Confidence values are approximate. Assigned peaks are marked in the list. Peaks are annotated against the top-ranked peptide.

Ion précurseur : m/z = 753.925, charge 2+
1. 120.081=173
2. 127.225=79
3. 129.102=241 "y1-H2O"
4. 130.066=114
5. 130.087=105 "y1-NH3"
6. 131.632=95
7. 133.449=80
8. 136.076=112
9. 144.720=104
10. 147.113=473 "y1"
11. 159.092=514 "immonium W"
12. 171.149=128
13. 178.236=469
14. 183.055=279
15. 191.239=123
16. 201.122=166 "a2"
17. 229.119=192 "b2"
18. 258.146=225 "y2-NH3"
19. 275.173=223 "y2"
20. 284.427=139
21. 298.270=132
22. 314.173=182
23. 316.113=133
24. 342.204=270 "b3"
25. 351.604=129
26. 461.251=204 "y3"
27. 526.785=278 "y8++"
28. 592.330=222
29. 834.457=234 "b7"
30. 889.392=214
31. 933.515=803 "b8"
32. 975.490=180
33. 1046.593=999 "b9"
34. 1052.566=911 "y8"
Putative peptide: IDIIHQNVIWQK
P(correct): 99%
Next best: n/a
Mods: none; Chemical formula: C70H111N19O18; Theoretical neutral mass: 1505.8354 Da; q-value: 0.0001; Species: Trichoplusia ni; Neutral mass: 1505.835 Da; Order not fixed by the main ion series: I1-D2, H5-N7

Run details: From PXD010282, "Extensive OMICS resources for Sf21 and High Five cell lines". Organisms in this study: Spodoptera frugiperda and Trichoplusia ni. The sample: strain: High Five; material: cells; extract: tryptic peptides, high pH reversed-phase prefractionated; method: MaxQuant Andromeda peak list, HCD FTMS. The protease used was trypsin. Fragment m/z values are singly charged equivalents where a charge could be assigned, and as recorded otherwise.